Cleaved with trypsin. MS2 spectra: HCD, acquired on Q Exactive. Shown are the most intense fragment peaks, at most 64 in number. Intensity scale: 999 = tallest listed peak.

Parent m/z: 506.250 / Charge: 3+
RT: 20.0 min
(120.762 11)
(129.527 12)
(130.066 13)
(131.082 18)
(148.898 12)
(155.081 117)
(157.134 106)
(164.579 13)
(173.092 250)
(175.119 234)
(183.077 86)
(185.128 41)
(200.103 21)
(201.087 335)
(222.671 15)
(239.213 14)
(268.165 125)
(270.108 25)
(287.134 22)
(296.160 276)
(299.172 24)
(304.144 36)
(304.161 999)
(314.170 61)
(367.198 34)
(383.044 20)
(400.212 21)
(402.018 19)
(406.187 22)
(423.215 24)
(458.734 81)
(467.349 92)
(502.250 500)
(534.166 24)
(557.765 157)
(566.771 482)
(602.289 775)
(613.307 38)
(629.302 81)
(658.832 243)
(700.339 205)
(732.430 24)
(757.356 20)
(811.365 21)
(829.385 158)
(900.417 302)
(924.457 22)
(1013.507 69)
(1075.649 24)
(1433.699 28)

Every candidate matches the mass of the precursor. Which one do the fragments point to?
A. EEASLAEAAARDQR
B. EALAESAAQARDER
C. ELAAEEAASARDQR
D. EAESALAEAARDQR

Best fit: B
Ion matches (b and y): 2 for A, 10 for B, 5 for C and 5 for D.

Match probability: 99%
Assignments:
| m/z | ion |
|---|---|
| 157.13 | AL-CO internal |
| 173.09 | a2 |
| 175.12 | y1 |
| 183.08 | b2-H2O |
| 185.13 | AL internal |
| 200.10 | AQ internal |
| 201.09 | b2 |
| 287.13 | y2-NH3 |
| 296.16 | b3-H2O |
| 304.16 | y2 |
| 314.17 | b3 |
| 367.20 | b4-H2O |
| 423.22 | y7²⁺ |
| 458.73 | y8²⁺ |
| 502.25 | y9²⁺ |
| 557.77 | y10-H2O²⁺ |
| 566.77 | y10²⁺ |
| 602.29 | y11²⁺ |
| 629.30 | y5-NH3 |
| 658.83 | y12²⁺ |
| 757.36 | y6-NH3 |